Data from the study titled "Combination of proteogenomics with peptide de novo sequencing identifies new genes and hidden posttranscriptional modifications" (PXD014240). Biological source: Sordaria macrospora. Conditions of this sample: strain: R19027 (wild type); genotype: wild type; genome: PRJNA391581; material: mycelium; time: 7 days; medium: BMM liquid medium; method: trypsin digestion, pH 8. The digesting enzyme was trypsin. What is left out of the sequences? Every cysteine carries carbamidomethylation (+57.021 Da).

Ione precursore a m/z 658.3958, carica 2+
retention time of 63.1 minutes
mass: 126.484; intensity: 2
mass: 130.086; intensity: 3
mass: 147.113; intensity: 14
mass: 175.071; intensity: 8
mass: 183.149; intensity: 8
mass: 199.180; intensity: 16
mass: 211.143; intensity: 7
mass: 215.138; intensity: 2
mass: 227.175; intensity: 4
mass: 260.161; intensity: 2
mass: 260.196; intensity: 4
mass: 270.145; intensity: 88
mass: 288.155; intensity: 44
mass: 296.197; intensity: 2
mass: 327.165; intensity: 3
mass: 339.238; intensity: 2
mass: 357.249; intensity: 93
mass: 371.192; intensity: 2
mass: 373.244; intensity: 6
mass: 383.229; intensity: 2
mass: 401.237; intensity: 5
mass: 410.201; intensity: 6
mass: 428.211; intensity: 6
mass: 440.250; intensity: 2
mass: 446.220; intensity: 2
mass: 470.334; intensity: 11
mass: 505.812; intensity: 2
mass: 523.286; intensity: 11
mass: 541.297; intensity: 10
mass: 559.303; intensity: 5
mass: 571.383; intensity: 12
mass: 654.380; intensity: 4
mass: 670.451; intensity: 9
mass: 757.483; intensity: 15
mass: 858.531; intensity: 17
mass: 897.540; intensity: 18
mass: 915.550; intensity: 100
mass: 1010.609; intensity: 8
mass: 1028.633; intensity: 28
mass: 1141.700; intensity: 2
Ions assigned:
130.086,y1-NH3
147.113,y1
175.071,b2
183.149,IP-CO internal
199.180,LI-CO internal
211.143,IP internal
215.138,TI internal
227.175,LI internal
260.161,a3
260.196,y2
270.145,b3-H2O
288.155,b3
339.238,y3-H2O
357.249,y3
373.244,a4
383.229,b4-H2O
401.237,b4
440.250,b5-H2O
470.334,y4
505.812,y10-H2O^2+
541.297,b6-H2O
559.303,b6
571.383,y5
670.451,y6
757.483,y7
858.531,y8
897.540,y9-H2O
915.550,y9
1028.633,y10
Likeliest peptide: SSLIGTSVTIPIK, confident, 99%
Chemical formula: C59H106N14O19
Bonds covered: 11 of 12
Organism: Sordaria macrospora